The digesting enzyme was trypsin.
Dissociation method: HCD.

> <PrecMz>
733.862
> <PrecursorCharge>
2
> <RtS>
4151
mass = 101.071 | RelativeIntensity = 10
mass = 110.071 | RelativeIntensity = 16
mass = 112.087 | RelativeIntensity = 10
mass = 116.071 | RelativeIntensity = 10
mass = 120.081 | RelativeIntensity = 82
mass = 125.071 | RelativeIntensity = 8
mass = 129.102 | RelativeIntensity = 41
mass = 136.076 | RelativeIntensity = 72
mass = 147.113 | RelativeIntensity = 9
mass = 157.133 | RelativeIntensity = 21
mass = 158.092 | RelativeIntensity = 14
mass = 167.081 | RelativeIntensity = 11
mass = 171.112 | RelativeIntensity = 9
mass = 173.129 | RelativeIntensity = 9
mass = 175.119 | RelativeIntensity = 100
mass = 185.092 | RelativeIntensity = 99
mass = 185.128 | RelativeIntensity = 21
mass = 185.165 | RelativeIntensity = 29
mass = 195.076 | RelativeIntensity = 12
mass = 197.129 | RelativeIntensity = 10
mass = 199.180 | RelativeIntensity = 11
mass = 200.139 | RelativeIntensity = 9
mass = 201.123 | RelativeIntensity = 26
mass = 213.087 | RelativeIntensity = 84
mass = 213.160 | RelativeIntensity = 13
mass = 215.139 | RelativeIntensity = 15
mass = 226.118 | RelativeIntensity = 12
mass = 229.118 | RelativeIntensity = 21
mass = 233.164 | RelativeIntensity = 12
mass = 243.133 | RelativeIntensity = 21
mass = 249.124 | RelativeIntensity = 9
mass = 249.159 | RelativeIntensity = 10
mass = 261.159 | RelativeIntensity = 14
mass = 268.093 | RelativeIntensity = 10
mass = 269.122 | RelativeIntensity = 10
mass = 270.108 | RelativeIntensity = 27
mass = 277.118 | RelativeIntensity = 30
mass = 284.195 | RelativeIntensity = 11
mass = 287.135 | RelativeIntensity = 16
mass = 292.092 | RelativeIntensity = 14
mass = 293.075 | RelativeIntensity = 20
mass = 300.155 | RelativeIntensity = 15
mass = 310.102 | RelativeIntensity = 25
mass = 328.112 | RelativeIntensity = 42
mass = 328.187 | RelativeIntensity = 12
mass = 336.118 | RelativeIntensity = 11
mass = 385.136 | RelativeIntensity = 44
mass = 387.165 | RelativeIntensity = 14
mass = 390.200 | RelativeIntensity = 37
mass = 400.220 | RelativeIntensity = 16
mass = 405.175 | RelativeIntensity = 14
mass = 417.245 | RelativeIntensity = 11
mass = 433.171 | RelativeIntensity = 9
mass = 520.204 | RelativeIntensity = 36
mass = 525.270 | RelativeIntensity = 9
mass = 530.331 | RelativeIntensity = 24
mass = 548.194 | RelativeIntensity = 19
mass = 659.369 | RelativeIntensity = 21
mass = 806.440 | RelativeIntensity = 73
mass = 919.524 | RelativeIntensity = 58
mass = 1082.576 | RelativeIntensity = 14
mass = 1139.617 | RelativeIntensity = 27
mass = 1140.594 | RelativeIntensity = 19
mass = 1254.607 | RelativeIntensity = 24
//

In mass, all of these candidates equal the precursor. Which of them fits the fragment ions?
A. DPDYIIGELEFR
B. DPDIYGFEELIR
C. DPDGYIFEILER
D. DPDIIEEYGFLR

Best fit: C

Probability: 99%
Marked peaks: 112.087 is R-17 immonium, 120.081 is F immonium, 136.076 is Y immonium, 158.092 is y1-17, 175.119 is y1, 185.092 is a2, 195.076 is b2-18, 213.087 is b2, 215.139 is EI-28 internal, 233.164 is IF-28 internal, 243.133 is EI internal, 249.124 is FE-28 internal, 261.159 is IF internal, 270.108 is PDG internal, 277.118 is FE internal, 287.135 is y2-17, 310.102 is b3-18, 328.112 is b3, 336.118 is DGY internal, 385.136 is b4, 390.200 is IFE internal, 400.220 is y3-17, 417.245 is y3, 433.171 is PDGY internal, 520.204 is a5, 530.331 is y4, 548.194 is b5, 659.369 is y5, 806.440 is y6, 919.524 is y7, 1082.576 is y8, 1139.617 is y9